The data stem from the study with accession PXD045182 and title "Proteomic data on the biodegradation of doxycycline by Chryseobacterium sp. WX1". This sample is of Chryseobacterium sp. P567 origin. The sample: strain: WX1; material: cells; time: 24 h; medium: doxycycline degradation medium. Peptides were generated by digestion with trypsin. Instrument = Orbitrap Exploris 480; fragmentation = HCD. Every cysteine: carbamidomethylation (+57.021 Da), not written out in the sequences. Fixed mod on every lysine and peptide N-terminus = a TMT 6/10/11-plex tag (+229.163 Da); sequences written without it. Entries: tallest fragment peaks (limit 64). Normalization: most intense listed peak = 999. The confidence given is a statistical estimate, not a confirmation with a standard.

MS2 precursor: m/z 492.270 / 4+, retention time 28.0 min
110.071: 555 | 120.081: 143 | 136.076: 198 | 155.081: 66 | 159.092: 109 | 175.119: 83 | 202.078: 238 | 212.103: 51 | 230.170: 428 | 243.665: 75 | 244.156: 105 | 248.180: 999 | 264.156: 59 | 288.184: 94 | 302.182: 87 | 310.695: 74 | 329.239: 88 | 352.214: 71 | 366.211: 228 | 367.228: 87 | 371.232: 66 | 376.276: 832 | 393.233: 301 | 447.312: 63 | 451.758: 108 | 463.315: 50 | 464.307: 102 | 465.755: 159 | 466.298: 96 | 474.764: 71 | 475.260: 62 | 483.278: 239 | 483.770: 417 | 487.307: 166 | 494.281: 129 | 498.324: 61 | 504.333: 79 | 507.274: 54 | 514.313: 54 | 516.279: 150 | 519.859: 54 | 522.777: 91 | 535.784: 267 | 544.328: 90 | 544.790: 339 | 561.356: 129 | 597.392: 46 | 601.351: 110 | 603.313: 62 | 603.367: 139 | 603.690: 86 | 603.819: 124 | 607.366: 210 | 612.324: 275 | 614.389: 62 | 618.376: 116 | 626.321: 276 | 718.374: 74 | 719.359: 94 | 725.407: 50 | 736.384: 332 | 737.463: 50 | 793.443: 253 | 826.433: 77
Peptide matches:
1) TYIWHTGYPGGQK, probability 0.98
Modifications: only the fixed ones | Chemical formula: C87[13C]8H138N20[15N]2O23 | Monoisotopic mass: 1965.0514 Da | Backbone bonds with an ion: 11 of 12 | Measured neutral mass: 1965.051 Da | Order not fixed by the main ion series: T1-Y2
Peak labels:
- 376.28: y1
- 110.07: immonium H
- 230.17: intact tag
- 544.79: b7^2
- 626.32: b8^2
- 535.78: b7-H2O^2
- 793.44: b4
- 607.37: b3
- 136.08: immonium Y
- 487.31: y2-NH3
- 465.76: b5^2
- 516.28: b6^2
- 561.36: y3
- 494.28: b2
- 618.38: y4
- 601.35: y4-NH3
- 159.09: immonium W
- 244.16: y2-NH3^2
- 544.33: y3-NH3
- 504.33: y2
- 155.08: internal-PG
- 507.27: b6-H2O^2
- 212.10: internal-PGG